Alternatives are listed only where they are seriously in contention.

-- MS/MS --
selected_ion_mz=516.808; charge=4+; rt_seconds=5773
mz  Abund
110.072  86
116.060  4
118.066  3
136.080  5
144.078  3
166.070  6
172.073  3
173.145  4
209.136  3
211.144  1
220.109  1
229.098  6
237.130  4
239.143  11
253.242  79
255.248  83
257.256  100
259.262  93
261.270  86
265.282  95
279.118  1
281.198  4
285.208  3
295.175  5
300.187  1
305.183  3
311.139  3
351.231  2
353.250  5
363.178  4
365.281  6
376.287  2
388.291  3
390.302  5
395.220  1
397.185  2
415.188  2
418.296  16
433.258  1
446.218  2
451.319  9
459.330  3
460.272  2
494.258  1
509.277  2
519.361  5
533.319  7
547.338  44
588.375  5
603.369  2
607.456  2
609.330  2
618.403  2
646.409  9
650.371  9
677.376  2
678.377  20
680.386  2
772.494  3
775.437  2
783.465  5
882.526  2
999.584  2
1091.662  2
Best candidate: [TMTpro]-DLLHVHPESPALK[TMTpro]
Assignment confidence: toss-up, 55%
Neutral mass: 2063.203 Da
Explained peaks: 451.319 [y1] | 533.319 [b2] | 646.409 [b3] | 783.465 [b4] | 882.526 [b5] | 618.403 [a3] | 110.072 [imm H]

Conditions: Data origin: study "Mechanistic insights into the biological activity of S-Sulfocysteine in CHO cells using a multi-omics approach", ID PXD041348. This one is from Cricetulus griseus. The sample: run type: fraction series; strain: CHO-K1 GS; material: cells; extract: tryptic peptides, high pH reversed-phase fraction; fraction: fraction 3. Proteolysis: trypsin. Instrument used: timsTOF Pro.